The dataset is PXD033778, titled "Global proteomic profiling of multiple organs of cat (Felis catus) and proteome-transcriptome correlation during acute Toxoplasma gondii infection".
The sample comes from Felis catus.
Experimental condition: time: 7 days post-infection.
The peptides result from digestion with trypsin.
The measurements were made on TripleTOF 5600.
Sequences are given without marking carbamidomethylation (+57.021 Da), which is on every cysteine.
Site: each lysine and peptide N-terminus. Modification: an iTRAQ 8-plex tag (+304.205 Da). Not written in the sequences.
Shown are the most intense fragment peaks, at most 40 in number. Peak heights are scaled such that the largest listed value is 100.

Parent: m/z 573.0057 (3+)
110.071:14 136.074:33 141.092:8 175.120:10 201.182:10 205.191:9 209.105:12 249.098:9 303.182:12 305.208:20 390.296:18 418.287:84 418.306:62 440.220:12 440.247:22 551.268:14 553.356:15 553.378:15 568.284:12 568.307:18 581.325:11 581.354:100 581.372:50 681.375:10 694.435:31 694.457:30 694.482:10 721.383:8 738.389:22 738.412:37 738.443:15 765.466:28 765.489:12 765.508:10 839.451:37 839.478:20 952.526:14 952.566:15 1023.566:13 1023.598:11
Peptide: IYIALTGLQHAGR
Certainty: 0.99
Formula: C71[13C]7H129N22[15N]O20
Calculated monoisotopic mass: 1715.9989 Da
Matched intensity: 51%
Cleavages seen: 10 of 12
Taxon: Felis catus
Order taken from the database: Q9-H10, A11-G12
Labelled peaks: Imm-H (110.07), Imm-Y (136.07), y1 (175.12), y3 (303.18), a1 (390.30), b1 (418.29), y5-NH3 (551.27), a2 (553.36), y5 (568.28), b2 (581.35), y6 (681.38), b3 (694.44), y7-NH3 (721.38), y7 (738.39), b4 (765.49), y8 (839.45), y9 (952.53), y10 (1023.57)